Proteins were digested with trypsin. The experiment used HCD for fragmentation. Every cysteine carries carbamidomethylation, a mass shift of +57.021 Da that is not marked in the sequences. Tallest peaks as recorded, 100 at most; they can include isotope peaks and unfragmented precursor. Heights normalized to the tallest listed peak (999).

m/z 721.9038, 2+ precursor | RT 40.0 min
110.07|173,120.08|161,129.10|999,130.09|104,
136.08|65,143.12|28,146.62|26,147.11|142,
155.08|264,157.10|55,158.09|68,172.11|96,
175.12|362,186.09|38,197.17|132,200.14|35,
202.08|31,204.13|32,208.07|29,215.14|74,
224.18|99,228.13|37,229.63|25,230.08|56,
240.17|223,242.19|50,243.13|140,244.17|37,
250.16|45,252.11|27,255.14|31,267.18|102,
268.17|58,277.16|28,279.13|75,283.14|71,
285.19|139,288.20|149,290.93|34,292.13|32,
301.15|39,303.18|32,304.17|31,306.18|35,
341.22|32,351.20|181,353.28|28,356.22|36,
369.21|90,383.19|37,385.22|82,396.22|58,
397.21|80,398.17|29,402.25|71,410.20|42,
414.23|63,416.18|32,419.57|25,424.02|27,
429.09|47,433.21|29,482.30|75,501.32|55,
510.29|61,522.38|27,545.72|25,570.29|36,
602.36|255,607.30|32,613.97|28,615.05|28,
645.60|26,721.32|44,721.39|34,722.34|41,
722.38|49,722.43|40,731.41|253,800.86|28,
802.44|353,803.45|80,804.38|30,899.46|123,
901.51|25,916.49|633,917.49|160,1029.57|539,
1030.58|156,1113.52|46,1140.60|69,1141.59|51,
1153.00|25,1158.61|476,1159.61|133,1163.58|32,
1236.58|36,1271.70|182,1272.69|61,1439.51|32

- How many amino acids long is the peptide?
  It has 12 residues.

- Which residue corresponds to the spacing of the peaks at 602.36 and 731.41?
  Gap 129.05: glutamate (E), residue mass 129.04.

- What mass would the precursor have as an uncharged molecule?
  (m/z − 1.00728) × 2 = 1441.793 Da.

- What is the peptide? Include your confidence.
  (carb)-KIELNAETVNLR
Assignment confidence: confident, 99%

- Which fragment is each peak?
    158.09 y1-NH3
  172.11 b1
  175.12 y1
  186.09 int NA
  200.14 int LN-CO
  215.14 int IE-CO
  228.13 int LN
  243.13 int IE
  267.18 b2-H2O
  268.17 b2-NH3
  285.19 b2
  288.20 y2
  356.22 int IEL
  385.22 y3-NH3
  396.22 b3-H2O
  397.21 b3-NH3
  402.25 y3
  414.23 b3
  416.18 int NAET
  501.32 y4
  510.29 b4-NH3
  602.36 y5
  731.41 y6
  802.44 y7
  803.45 y7 13C
  899.46 y8-NH3
  916.49 y8
  917.49 y8 13C
  1029.57 y9
  1030.58 y9 13C
  1140.60 y10-H2O
  1141.59 y10-NH3
  1158.61 y10
  1159.61 y10 13C
  1271.70 y11
  1272.69 y11 13C

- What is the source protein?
  Beta/gamma crystallin domain-containing protein 1 (CRYBG1, Q9Y4K1), residues 1924 to 1935.

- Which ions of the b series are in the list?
  b1, b2 and b3.

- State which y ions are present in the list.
  y1, y2, y3, y4, y5, y6, y7, y8, y9, y10 and y11.